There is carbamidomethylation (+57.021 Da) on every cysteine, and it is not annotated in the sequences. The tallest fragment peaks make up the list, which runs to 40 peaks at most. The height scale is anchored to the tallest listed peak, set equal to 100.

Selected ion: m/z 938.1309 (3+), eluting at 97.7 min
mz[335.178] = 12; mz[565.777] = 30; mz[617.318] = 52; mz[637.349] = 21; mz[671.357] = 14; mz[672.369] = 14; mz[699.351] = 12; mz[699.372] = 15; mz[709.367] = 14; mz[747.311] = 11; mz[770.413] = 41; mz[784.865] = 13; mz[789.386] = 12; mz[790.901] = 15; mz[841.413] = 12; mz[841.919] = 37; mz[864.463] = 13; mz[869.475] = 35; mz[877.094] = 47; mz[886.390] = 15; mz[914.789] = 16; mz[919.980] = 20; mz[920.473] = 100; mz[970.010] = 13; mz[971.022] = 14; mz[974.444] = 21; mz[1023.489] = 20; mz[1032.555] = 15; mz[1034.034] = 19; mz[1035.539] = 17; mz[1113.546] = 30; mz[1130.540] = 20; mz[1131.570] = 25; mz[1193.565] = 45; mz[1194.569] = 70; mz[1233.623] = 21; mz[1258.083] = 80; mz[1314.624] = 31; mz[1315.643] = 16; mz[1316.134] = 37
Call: ALIECCQVRPEDPIDFVAEYLFK
Estimated confidence: secure, 99%
Modifications: only the fixed ones
Formula: C127H194N30O38S2
Explained intensity: 45%
Cleavages seen: 13 of 22
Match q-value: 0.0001
Order not fixed by the main ion series: A1-L2, Q7-V8, P10-D12, D15-F16, E19-K23
Peaks accounted for: 1258.08 [y20++], 1193.57 [y19++], 770.41 [y6+], 841.92 [y14++], 869.48 [y7+], 1314.62 [y21++], 1113.55 [y18++], 565.78 [b9++], 1131.57 [y9+], 974.44 [b8+], 919.98 [y15++], 1130.54 [b9+], 699.37 [y5+], 671.36 [y11++], 784.87 [b13++], 841.41 [b14++], 747.31 [b6+]

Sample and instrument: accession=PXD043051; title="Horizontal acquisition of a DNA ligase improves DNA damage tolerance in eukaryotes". Organism: Adineta vaga. Conditions of this sample: material: whole animal soluble protein extract. The proteins were cleaved with trypsin. Instrument: timsTOF Pro.